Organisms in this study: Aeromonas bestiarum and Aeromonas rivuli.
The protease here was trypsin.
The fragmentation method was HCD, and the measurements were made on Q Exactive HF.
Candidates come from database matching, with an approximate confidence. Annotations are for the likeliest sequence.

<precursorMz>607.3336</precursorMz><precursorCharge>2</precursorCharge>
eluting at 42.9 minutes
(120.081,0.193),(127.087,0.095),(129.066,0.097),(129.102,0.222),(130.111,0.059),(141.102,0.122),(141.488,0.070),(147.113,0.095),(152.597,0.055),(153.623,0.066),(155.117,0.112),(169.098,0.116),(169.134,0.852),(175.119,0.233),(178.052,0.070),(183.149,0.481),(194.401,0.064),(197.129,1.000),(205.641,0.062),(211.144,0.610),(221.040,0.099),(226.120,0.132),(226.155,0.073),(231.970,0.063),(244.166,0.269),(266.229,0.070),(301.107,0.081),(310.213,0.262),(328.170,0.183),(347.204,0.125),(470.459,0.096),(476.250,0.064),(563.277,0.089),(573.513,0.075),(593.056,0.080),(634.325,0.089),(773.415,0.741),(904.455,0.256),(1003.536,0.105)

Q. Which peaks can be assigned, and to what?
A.
* 175.119 = y(1)+
* 183.149 = a(2)+
* 211.144 = b(2)+
* 310.213 = b(3)+
* 328.170 = internal-PVM
* 347.204 = y(3)+
* 476.250 = y(4)+
* 563.277 = y(5)+
* 773.415 = y(7)+
* 904.455 = y(8)+

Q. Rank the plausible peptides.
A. LPVMPLSEATR
Chance of being right: 99%